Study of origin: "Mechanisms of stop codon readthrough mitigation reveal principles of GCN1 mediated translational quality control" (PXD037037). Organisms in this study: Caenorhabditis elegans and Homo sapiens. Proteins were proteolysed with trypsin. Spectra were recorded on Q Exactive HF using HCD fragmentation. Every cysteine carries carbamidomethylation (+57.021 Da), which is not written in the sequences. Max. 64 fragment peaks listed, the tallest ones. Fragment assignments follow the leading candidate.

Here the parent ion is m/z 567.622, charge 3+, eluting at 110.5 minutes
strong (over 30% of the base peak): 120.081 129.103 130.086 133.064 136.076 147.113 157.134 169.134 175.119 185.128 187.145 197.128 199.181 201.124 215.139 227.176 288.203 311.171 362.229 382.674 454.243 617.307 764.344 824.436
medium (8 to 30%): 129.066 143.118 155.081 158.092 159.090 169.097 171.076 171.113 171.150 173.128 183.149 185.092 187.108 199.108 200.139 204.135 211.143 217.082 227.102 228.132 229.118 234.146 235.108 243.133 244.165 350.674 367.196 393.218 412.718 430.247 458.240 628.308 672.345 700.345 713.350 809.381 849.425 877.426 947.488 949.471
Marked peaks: 147.113 y1, 204.135 y2, 367.196 y3, 628.308 y5, 824.436 y7, 412.718 y7++, 454.243 b4, 617.307 b5, 764.344 b6, 382.674 b6++, 877.426 b7, 129.103 y1-H2O, 130.086 y1-NH3, 187.108 y2-NH3, 700.345 b6-CH4SO, 849.425 a7, 311.171 PVN internal, 458.240 PVNF internal, 120.081 Imm-F, 136.076 Imm-Y
What it could be: {"ARPEYM(+15.99)LPVNFYGK": "99%"}
Mods: oxidation on M6
Molecular formula: C79H117N19O21S
Theoretical neutral mass: 1699.8392 Da
Intensity explained: 44%
Bond coverage: 8 of 13
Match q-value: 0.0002
Source protein: Alpha-1,4 glucan phosphorylase (pygl-1, Q9N5U1)
Position in protein: 227-240
Protein's organism: Caenorhabditis elegans
Observed mass: 1699.844 Da